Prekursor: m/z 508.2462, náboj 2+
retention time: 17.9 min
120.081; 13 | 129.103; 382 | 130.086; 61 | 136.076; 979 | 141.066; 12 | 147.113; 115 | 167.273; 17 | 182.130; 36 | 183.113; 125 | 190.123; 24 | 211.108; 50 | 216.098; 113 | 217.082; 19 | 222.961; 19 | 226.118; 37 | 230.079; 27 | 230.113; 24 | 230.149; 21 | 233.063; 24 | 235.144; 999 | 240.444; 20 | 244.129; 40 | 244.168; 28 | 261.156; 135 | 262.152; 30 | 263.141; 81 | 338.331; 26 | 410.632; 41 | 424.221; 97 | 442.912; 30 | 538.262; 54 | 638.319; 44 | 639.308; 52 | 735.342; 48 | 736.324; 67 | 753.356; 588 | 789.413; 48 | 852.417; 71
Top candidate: YVNTNYNK
How sure: confident, 99%
Formula: C45H66N12O15; Precursor mass error: +0.8 ppm; Matched intensity: 84%; Backbone bonds with an ion: 7 of 7; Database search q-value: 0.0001; Organism: Plasmodium falciparum; Measured neutral mass: 1014.478 Da
Fragment ions: a2 at 235.144, Y immonium at 136.076, y6 at 753.356, y1-H2O at 129.103, y2 at 261.156, y1 at 147.113, internal NT at 216.098, y3 at 424.221, b2 at 263.141, y7 at 852.417, y6-NH3 at 736.324, y1-NH3 at 130.086, y4 at 538.262, y5 at 639.308, y6-H2O at 735.342, y2-NH3 at 244.129

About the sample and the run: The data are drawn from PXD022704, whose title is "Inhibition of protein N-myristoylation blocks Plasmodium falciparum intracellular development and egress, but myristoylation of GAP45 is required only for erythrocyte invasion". The origin of the sample is Plasmodium falciparum 3D7. Experimental condition: strain: 3D7; material: schizont-stage parasites (saponin-lysed infected erythrocytes); treatment: vehicle (DMSO); time: 11 hours labelling, 34 to 45 hours post-invasion; medium: RPMI 1640 with Albumax II; extract: YnMyr-labelled proteins, neutravidin enriched. Digestion was done with trypsin. Instrument for these spectra: Q Exactive.